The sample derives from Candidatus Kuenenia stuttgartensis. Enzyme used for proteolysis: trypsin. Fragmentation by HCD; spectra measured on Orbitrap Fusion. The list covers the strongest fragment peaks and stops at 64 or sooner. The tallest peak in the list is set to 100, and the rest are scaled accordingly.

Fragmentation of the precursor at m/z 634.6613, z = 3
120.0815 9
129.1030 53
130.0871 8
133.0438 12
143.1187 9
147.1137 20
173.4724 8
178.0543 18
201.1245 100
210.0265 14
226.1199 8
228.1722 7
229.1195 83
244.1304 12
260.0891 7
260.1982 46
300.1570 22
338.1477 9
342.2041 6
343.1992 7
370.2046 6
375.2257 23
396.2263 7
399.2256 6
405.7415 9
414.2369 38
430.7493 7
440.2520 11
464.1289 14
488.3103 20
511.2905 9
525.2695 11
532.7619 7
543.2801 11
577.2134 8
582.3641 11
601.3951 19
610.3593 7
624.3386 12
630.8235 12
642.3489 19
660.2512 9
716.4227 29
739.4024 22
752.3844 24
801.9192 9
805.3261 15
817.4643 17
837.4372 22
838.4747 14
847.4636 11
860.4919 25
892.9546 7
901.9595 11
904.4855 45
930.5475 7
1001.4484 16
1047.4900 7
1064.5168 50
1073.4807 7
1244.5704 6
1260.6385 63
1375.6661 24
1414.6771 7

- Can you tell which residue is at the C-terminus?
  K, lysine.

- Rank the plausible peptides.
  VEAVKDPVC[+57.0215]GMDIIDIK
Probability correct: 0.99
Other possibilities: none found

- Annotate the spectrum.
  201.1245 [a2]; 229.1195 [b2]; 1260.6385 [y11]; 129.1030 [y1-H2O]; 1064.5168 [y9]; 260.1982 [y2]; 904.4855 [y8]; 414.2369 [AVKD internal]; 716.4227 [y6]; 752.3844 [y13²⁺]; 1375.6661 [y12]; 375.2257 [y3]; 300.1570 [b3]; 837.4372 [y15²⁺]; 739.4024 [b7]; 488.3103 [y4]; 147.1137 [y1]; 642.3489 [b6]; 601.3951 [y5]; 464.1289 [C[+57.0215]GMD internal]; 838.4747 [b8]; 133.0438 [immonium C(cam)]; 244.1304 [KD internal]; 624.3386 [b6-H2O]; 630.8235 [y11²⁺]; 847.4636 [y7]; 440.2520 [VKDP internal]; 901.9595 [y16²⁺]; 660.2512 [PVC[+57.0215]GMD internal]; 801.9192 [y14²⁺]; 130.0871 [y1-NH3]; 343.1992 [VKD internal]; 532.7619 [y9²⁺]; 892.9546 [y16-H2O²⁺]; 1414.6771 [b13]; 228.1722 [VK internal]; 1047.4900 [y9-NH3]; 342.2041 [DII internal]; 370.2046 [b7²⁺]; 399.2256 [b4]

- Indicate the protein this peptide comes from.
  Exported protein (KsCSTR_31820, A0A6G7GSY7, Kuenenia stuttgartiensis), residues 59 to 75.

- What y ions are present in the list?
  y1, y2, y3, y4, y5, y6, y7, y8, y9, y11, y12, y13, y14, y15 and y16.

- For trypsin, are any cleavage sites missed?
  1 missed, following K5.

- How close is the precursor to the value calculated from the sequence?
  The error is -0.9 ppm relative to the theoretical m/z of 634.6619.